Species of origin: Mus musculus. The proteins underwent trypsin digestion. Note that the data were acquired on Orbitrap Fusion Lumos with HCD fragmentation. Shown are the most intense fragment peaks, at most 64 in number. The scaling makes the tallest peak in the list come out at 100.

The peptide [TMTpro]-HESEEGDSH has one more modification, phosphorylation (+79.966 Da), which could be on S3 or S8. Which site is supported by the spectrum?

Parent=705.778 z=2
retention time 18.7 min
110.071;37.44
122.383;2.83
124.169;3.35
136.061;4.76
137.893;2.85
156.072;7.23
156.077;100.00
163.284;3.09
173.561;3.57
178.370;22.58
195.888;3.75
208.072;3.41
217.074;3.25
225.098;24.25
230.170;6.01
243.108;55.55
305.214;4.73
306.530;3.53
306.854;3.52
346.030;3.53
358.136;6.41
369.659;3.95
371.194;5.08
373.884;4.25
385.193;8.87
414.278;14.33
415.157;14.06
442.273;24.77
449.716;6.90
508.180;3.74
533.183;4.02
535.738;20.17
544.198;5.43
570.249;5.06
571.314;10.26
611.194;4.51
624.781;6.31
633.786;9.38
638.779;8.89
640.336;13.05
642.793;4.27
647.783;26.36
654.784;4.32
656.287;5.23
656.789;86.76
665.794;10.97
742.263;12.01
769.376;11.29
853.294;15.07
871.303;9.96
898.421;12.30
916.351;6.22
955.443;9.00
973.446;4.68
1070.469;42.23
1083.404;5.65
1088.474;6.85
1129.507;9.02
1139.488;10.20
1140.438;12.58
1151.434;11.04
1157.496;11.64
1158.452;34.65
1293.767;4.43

[TMTpro]-HES[Phospho]EEGDSH, modified at S3. The site that agrees with y(2) at 243.108, y(3) at 358.136 and y(4) at 415.157 is S3 and not S8.

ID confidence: 0.99
Fragment ions:
m/z 156.077: y(1)
m/z 243.108: y(2)
m/z 358.136: y(3)
m/z 415.157: y(4)
m/z 544.198: y(5)
m/z 442.273: b(1)
m/z 571.314: b(2)
m/z 225.098: y(2)-H2O
m/z 742.263: y(7)-H3PO4
m/z 871.303: y(8)-H3PO4
m/z 640.336: b(3)-H3PO4
m/z 769.376: b(4)-H3PO4
m/z 385.193: b(4)-H3PO4++
m/z 898.421: b(5)-H3PO4
m/z 449.716: b(5)-H3PO4++
m/z 955.443: b(6)-H3PO4
m/z 1070.469: b(7)-H3PO4
m/z 535.738: b(7)-H3PO4++
m/z 1157.496: b(8)-H3PO4
m/z 414.278: a(1)
m/z 656.789: p-H3PO4++
m/z 110.071: Imm-H
m/z 305.214: whole tag